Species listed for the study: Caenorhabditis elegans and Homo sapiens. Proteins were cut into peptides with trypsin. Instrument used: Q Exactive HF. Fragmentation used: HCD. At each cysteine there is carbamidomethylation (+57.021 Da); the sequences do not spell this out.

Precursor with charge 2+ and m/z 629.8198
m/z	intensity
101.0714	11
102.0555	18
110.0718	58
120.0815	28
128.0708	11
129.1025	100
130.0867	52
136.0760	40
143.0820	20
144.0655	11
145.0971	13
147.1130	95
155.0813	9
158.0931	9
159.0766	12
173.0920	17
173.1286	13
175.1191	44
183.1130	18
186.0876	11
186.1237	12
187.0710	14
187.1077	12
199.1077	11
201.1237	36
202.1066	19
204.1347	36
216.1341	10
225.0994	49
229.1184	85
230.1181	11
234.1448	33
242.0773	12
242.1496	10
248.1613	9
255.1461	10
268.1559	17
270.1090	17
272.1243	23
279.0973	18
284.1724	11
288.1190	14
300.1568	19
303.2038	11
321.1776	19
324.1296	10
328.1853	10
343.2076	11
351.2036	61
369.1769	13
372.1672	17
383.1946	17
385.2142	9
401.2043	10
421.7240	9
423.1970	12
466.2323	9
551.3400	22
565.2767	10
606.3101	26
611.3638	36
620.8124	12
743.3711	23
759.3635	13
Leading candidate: LDATVH[Oxidation]GEVSSK, 75%
Peak annotations: {"y1": 147.1130, "y2": 234.1448, "y3": 321.1776, "y6": 606.3101, "y7": 759.3635, "b2": 229.1184, "b3": 300.1568, "b4": 401.2043, "y1-18": 129.1025, "y1-17": 130.0867, "y2-18": 216.1341, "b4-18": 383.1946, "a2": 201.1237, "parent-18^2+": 620.8124, "int DAT-18": 270.1090, "int DAT": 288.1190, "imm. E": 102.0555, "imm. H": 110.0718}